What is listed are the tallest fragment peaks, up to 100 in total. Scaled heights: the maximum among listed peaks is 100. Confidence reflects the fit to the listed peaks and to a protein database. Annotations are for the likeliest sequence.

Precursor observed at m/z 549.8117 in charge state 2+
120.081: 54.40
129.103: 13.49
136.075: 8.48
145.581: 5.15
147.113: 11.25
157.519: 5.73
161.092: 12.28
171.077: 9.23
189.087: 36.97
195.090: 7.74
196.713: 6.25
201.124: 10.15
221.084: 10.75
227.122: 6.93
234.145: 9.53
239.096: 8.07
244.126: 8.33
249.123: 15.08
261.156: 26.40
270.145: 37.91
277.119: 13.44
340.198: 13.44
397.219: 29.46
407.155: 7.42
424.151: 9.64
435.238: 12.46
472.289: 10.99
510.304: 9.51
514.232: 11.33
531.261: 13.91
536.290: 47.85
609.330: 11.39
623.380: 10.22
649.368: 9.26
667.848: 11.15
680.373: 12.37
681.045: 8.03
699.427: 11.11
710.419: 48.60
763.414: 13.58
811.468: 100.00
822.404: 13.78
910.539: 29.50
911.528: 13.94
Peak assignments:
a2+ 161.092
b2-H2O+ 171.077
b2+ 189.087
internal TV 201.124
b3-H2O+ 270.145
y3+ 340.198
y4+ 397.219
y5+ 510.304
y7+ 710.419
y8+ 811.468
y9+ 910.539
Shortlist: {"STVTSLLGHAL": "99%"}
Modifications: none
Formula: C48H83N13O16
Cleavages seen: 6 of 10
Termini: one end was not made by the enzyme

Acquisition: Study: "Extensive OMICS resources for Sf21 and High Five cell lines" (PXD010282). Organisms in this study: Spodoptera frugiperda and Trichoplusia ni. Sample conditions: strain: High Five; material: cells; extract: tryptic peptides, high pH reversed-phase prefractionated; method: MaxQuant Andromeda peak list, HCD FTMS. Digestion enzyme: trypsin. Note that fragments of known charge are reported as if singly charged.